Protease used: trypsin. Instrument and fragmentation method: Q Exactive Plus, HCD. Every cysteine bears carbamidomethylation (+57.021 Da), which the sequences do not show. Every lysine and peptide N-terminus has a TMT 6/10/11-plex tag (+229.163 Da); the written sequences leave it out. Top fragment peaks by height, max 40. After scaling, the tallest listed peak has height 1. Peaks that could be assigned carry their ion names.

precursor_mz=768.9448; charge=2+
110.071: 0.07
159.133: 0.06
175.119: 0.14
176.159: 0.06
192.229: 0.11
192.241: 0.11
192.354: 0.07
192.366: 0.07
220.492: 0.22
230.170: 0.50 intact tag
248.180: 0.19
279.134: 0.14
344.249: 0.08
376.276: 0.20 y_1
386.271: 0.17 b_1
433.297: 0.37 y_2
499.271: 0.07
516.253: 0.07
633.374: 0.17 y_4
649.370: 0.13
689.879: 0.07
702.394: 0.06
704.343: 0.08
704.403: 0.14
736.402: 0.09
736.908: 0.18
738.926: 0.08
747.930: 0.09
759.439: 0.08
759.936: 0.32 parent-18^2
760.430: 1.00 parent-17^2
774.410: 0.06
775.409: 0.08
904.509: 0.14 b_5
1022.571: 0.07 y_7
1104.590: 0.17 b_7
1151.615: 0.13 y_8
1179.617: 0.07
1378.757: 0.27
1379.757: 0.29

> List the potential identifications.
REFLEAEGK (prob. 99%)

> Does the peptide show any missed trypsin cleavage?
Yes; the enzyme missed 1, after R1.

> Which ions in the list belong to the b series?
b1, b5 and b7.

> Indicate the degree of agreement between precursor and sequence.
Error +2.4 ppm vs. calculated m/z 768.9429.